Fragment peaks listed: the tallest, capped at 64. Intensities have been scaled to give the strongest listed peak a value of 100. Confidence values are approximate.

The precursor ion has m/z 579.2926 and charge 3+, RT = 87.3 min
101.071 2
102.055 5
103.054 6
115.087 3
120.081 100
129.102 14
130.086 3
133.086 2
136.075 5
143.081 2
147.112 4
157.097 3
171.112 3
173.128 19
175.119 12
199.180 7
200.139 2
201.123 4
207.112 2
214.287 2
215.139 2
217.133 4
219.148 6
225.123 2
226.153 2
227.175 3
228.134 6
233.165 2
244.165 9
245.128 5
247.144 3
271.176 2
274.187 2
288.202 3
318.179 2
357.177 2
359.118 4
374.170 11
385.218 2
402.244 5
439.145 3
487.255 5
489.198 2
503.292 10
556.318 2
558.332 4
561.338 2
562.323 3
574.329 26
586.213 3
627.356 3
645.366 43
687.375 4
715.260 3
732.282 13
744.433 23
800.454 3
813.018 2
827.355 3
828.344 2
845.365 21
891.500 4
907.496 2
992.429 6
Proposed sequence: QDDPFELFVAATNIR
Posterior probability: 0.99
Formula: C78H118N20O25
Calculated mass: 1734.8577 Da
Precursor mass error: -1.0 ppm
Matched intensity: 75%
Backbone bonds with an ion: 10 of 14
Protein match: RNA cytidine acetyltransferase (Nat10, Q8K224)
Order not fixed by the main ion series: Q1-D3, P4-E6
Matched peaks:
  101.071 a1
  102.055 imm(E)
  115.087 int. AA-CO
  120.081 imm(F)
  143.081 int. AA
  171.112 int. VA
  175.119 y1
  200.139 int. NI-CO
  217.133 int. PF-CO
  219.148 int. FV-CO
  228.134 int. NI
  245.128 int. PF
  247.144 int. FV
  271.176 y2-NH3
  288.202 y2
  318.179 int. FVA
  359.118 b3
  374.170 int. PFE
  385.218 y3-NH3
  402.244 y3
  439.145 b4-NH3
  487.255 int. PFEL
  489.198 int. DPFE
  503.292 y4
  556.318 y5-H2O
  574.329 y5
  586.213 b5-NH3
  627.356 y6-H2O
  645.366 y6
  715.260 b6-NH3
  732.282 b6
  744.433 y7
  827.355 b7-H2O
  828.344 b7-NH3
  845.365 b7
  891.500 y8
  992.429 b8

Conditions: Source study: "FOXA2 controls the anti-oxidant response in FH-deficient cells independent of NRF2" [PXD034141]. In terms of species, the sample is from Mus musculus. Sample details: strain: Fh1-/- clone 1 cell line; material: cells; genotype: Fh1 knockout; time: 48 hours culture; extract: RIME immunoprecipitation, on-bead tryptic digest. The peptides come from proteins digested with trypsin. Instrument used: Q Exactive HF. Fragmentation used: HCD.